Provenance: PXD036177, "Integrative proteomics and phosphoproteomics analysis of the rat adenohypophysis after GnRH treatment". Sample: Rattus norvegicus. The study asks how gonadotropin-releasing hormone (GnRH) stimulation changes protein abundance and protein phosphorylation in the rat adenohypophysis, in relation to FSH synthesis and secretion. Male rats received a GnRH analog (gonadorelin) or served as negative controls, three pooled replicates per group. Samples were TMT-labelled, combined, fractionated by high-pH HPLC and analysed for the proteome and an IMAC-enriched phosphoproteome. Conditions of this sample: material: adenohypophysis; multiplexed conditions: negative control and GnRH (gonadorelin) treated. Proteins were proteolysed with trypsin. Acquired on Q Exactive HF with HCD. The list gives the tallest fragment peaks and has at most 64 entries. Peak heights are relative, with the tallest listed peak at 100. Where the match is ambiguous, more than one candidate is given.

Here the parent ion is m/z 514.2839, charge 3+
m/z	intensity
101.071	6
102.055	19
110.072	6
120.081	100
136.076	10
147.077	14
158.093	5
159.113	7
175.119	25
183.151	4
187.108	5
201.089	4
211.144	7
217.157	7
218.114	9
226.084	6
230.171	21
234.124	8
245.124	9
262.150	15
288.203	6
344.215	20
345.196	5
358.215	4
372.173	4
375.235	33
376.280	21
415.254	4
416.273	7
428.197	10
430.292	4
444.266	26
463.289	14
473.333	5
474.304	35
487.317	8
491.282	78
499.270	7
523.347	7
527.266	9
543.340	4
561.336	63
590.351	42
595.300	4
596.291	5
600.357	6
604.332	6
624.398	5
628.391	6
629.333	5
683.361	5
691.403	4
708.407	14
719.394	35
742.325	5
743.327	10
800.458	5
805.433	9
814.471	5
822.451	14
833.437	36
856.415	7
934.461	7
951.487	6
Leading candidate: [TMT6plex]-NFVENFSVISR (almost certain)
PTMs: a TMT 6/10/11-plex tag on the N-terminus
Chemical formula: C67[13C]4H110N17[15N]O20
Precursor error: +3.3 ppm
Intensity explained: 67%
Backbone bonds with an ion: 10 of 10
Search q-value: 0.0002
Protein's organism: Rattus norvegicus
Measured neutral mass: 1539.830 Da
Order taken from the database: none
Labelled peaks: 102.06 = Imm-E | 120.08 = Imm-F | 158.09 = y1-NH3 | 159.11 = SV-CO internal | 175.12 = y1 | 187.11 = SV internal | 230.17 = whole tag | 245.12 = y2-NH3 | 262.15 = y2 | 344.22 = b1 | 375.24 = y3 | 463.29 = a2 | 474.30 = y4 | 491.28 = b2 | 561.34 = y5 | 590.35 = b3 | 691.40 = a4 | 708.41 = y6 | 719.39 = b4 | 822.45 = y7 | 833.44 = b5 | 934.46 = y8-NH3 | 951.49 = y8